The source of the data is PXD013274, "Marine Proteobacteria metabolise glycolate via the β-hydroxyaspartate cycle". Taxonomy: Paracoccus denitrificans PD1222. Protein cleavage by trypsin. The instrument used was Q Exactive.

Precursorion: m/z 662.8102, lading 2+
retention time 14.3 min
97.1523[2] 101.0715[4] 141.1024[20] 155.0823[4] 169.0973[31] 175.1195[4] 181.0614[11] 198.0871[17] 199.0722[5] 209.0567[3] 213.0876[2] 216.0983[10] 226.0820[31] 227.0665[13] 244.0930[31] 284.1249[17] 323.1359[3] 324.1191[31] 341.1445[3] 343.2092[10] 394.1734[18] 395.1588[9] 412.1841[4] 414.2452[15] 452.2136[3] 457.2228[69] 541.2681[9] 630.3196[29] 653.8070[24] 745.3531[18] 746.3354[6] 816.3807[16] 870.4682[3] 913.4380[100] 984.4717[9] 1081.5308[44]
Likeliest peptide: QDPAPADSEAPAR (0.99)
Chemical formula: C54H85N17O22; Explained intensity: 92%; Bonds covered: 9 of 12; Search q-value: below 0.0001; From protein: Poly(R)-hydroxyalkanoic acid synthase, class I (Pden_0958, A1B0M5); Residues: 39-51
Ions assigned:
ion	m/z
a1	101.0715
int. PA-CO	141.1024
int. PA	169.0973
y1	175.1195
int. DP	213.0876
a2	216.0983
b2-H2O	226.0820
b2-NH3	227.0665
b2	244.0930
int. DPA	284.1249
b3-H2O	323.1359
b3-NH3	324.1191
b3	341.1445
y3	343.2092
b4-H2O	394.1734
b4-NH3	395.1588
b4	412.1841
y4	414.2452
int. PAPAD	452.2136
y9^2+	457.2228
y11^2+	541.2681
y6	630.3196
prec-H2O^2+	653.8070
y7	745.3531
y8	816.3807
y9	913.4380
y10	984.4717
y11	1081.5308